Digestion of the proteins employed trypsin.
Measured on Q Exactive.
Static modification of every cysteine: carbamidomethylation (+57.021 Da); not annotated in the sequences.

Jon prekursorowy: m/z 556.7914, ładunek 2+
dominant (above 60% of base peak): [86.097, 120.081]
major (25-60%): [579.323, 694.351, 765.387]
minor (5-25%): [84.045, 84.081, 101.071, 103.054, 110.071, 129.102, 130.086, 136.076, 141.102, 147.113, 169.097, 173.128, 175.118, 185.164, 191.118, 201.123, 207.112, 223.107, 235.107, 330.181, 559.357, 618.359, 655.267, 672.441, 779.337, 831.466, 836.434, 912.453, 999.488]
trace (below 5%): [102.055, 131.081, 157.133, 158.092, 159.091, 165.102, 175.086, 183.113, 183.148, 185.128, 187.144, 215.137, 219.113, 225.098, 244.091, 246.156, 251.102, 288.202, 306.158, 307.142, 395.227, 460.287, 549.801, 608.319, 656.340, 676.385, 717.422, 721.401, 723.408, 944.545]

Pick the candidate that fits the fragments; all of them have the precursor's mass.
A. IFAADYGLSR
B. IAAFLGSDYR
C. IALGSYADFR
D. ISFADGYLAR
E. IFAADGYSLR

Answer: D

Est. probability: 99%
Peak assignments: 86.097 imm(L/I), 120.081 imm(F), 579.323 y5, 694.351 y6, 765.387 y7, 999.488 y9, 912.453 y8, 136.076 imm(Y), 175.118 y1, 173.128 a2, 201.123 b2, 207.112 internal SF-CO, 191.118 internal FA-CO, 235.107 internal SF, 330.181 b3-H2O, 219.113 internal FA, 157.133 internal LA-CO, 244.091 internal ADG, 183.113 b2-H2O, 185.128 internal LA, 246.156 y2, 158.092 y1-NH3